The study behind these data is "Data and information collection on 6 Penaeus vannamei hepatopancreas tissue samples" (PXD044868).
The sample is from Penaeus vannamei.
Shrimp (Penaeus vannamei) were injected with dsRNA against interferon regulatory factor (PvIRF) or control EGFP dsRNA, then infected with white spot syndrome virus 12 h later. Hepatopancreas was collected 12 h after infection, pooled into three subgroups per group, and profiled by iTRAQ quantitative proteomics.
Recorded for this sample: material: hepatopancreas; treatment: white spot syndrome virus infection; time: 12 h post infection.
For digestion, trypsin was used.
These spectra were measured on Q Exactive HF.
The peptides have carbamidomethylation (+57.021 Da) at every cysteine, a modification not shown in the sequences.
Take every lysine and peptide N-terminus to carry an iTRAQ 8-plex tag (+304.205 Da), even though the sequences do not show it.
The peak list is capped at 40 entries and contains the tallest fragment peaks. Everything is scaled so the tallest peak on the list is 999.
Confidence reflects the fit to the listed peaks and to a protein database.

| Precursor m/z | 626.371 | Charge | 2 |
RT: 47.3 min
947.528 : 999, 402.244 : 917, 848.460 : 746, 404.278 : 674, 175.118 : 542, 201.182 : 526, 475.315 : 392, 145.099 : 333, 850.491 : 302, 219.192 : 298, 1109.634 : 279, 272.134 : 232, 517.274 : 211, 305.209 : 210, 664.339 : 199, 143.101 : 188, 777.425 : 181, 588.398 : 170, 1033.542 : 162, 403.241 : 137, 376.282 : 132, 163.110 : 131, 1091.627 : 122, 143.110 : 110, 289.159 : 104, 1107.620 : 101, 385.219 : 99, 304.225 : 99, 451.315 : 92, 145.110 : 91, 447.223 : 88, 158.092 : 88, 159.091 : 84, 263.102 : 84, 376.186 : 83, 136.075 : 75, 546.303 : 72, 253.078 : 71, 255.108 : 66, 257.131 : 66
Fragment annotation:
y3+: 402.244
y7+: 848.460
b1+: 404.278
y1+: 175.118
b2+: 475.315
b5+: 850.491
y2-NH3+: 272.134
y4+: 517.274
tag ion: 305.209
y5+: 664.339
y6+: 777.425
b3+: 588.398
a1+: 376.282
y2+: 289.159
y3-NH3+: 385.219
int. AIFD: 447.223
y1-NH3+: 158.092
int. FD: 263.102
int. IFD: 376.186
Possible peptides: {"VAIFDINR": 0.99}
Modified residues: only the fixed ones; Calculated monoisotopic mass: 1250.7290 Da; Matched intensity: 57%; Bonds covered: 7 of 7; Organism: Penaeus vannamei; Precursor neutral mass: 1250.727 Da; Residues whose order the peaks leave open: none